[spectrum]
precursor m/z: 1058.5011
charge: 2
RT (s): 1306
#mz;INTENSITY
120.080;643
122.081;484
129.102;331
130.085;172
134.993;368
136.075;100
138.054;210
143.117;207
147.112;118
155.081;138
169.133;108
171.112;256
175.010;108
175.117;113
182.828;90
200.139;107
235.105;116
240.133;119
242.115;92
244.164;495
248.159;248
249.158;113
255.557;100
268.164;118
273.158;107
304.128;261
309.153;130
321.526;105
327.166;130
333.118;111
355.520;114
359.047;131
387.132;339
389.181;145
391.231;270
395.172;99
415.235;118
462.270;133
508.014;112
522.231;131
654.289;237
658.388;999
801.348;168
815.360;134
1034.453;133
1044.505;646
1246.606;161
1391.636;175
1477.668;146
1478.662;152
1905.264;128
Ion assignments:
imm F 120.080
y1-H2O 129.102
y1-NH3 130.085
a2 143.117
y1 147.112
b2 171.112
int SF 235.105
b3-H2O 240.133
y2 244.164
int PVA 268.164
b4-H2O 327.166
int PCAD 387.132
y3 391.231
y4 462.270
y6 658.388
y10 1044.505
y12 1246.606
y15 1477.668
y15 isotope 1478.662
Proposed sequence: AVSSFFSGSCVPCADPVAFPK, 0.90
Modifications: none; Calculated mass: 2114.9805 Da; Precursor mass error: +3.4 ppm; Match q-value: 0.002; Order not shown by the fragments: A1-V2, S3-F6, S7-S9, C10-V11, P12-D15, P16-V17

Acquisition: Sample source (organism): Mus musculus. Congo red positive areas laser capture microdissected from formalin-fixed paraffin sections, Zwittergent/EDTA extraction, DTT reduction, trypsin digestion; nanoLC Easy-Spray C18 on Q Exactive Plus, HCD top 10. Peptides were generated by digestion with trypsin. Fragmented using HCD.